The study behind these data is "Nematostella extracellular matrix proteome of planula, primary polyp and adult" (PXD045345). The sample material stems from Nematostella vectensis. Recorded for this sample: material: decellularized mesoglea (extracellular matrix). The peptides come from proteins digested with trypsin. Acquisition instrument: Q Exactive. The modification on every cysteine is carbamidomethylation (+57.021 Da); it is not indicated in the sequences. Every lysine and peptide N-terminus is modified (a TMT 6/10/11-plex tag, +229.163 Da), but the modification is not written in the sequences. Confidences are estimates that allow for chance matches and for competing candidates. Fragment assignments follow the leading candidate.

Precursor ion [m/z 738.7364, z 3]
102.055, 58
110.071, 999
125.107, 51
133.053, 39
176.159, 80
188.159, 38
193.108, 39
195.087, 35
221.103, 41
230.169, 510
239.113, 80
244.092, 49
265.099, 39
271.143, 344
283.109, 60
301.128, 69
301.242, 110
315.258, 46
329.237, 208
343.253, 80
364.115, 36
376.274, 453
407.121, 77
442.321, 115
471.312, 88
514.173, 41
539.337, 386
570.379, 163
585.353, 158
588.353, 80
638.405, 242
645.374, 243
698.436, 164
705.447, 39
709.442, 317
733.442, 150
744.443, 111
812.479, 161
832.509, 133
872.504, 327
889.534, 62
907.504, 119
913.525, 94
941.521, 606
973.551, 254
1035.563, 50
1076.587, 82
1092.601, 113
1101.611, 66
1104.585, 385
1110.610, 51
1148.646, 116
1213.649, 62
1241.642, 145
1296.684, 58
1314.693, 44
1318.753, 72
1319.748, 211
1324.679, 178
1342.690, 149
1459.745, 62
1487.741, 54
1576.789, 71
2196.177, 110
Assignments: 376.27 = y(1)+ | 539.34 = y(2)+ | 638.41 = y(3)+ | 709.44 = y(4)+ | 872.50 = y(5)+ | 973.55 = y(6)+ | 1110.61 = y(7)+ | 343.25 = b(1)+ | 471.31 = b(2)+ | 585.35 = b(3)+ | 698.44 = b(4)+ | 812.48 = b(5)+ | 941.52 = b(6)+ | 1104.59 = b(7)+ | 1241.64 = b(8)+ | 1342.69 = b(9)+ | 1576.79 = b(11)+ | 1092.60 = y(7)-H2O+ | 1324.68 = b(9)-H2O+ | 1487.74 = b(10)-H2O+ | 315.26 = a(1)+ | 913.53 = a(6)+ | 1076.59 = a(7)+ | 1213.65 = a(8)+ | 1314.69 = a(9)+ | 221.10 = HT-H2O internal | 239.11 = HT internal | 244.09 = NE internal | 301.13 = YH internal | 102.06 = immonium E | 110.07 = immonium H | 230.17 = tag ion
Best match: IQNLNEYHTYAVYK [0.99]
Modified residues: only the fixed ones; Calculated mass: 2213.1886 Da; Matched intensity: 67%; Bond coverage: 13 of 13; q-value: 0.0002; From protein: Dynein axonemal heavy chain 2 (NEMVEDRAFT_v1g173194, A7SQG6); Residues: 3479-3492; Neutral mass: 2213.187 Da